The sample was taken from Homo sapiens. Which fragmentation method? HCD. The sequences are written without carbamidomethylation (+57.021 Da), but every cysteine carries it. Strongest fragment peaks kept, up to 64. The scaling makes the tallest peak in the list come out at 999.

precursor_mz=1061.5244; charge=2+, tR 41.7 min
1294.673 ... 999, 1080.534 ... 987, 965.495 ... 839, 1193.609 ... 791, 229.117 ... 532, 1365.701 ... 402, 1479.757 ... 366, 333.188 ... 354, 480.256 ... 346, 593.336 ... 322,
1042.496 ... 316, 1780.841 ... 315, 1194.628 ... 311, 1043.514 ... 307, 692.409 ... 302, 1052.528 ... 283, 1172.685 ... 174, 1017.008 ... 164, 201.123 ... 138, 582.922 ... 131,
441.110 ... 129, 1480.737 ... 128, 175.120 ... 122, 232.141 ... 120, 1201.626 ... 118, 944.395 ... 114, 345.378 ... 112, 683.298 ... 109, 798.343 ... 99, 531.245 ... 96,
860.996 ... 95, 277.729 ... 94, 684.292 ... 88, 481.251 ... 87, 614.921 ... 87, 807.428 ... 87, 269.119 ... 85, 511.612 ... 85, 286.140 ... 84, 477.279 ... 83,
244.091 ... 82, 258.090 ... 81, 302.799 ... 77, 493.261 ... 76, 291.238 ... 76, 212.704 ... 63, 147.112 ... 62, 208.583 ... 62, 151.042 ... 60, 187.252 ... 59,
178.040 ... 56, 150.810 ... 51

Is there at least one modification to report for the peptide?
No, none.

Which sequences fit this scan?
- VEIGDENATLDGTDVLFTGR, 0.90

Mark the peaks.
175.120 y1, 201.123 a2, 229.117 b2, 232.141 y2, 244.091 internal EN, 286.140 internal IGD, 333.188 y3, 480.256 y4, 593.336 y5, 692.409 y6, 807.428 y7, 965.495 y9, 1042.496 b10, 1052.528 parent-H2O^2+, 1080.534 y10, 1193.609 y11, 1294.673 y12, 1365.701 y13, 1479.757 y14, 1780.841 y17

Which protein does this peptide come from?
Putative hydrolase DDAH2 (DDAH2, O95865), residues 115 to 134.

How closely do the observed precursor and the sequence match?
The calculated m/z comes out at 1061.5186, for an error of +5.5 ppm.